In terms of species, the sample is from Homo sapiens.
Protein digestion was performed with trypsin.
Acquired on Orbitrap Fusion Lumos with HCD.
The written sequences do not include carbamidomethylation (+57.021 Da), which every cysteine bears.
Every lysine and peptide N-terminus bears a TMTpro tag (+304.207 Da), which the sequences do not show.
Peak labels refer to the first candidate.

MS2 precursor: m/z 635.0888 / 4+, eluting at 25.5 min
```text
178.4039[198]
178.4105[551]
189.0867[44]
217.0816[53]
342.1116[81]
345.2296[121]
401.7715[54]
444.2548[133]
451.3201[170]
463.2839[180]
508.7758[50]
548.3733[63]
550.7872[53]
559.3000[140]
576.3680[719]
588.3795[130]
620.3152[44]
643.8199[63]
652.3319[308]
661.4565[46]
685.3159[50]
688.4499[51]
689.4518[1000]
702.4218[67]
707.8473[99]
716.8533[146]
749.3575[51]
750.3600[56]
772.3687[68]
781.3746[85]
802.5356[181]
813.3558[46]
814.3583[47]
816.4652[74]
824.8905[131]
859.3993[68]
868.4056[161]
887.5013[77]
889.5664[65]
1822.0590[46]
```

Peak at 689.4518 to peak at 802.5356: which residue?
It works out to 113.0838, which fits leucine or isoleucine (L/I) (residue mass 113.0841).

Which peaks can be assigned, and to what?
y1 +K at 451.3201 | y2 +H at 588.3795 | y3 +N at 702.4218 | y4 +N at 816.4652 | y5 +A at 887.5013 | y5++ at 444.2548 | y6++ +E at 508.7758 | y7++ +T at 559.3000 | y9++ +GE at 652.3319 | y10++ +E at 716.8533 | y11++ +E at 781.3746 | y12++ +S at 824.8905 | y13++ +S at 868.4056 | b2 +GT at 463.2839 | b3 +I at 576.3680 | b4 +L at 689.4518 | b5 +I at 802.5356 | b6 +S at 889.5664 | y7-NH3++ at 550.7872 | y9-NH3++ at 643.8199 | y10-H2O++ at 707.8473 | y11-H2O++ at 772.3687 | y13-H2O++ at 859.3993 | a3 at 548.3733 | a4 at 661.4565 | internal-SE-CO at 189.0867 | internal-SE at 217.0816

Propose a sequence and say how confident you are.
1. GTILISSEEGETEANNHK - 99%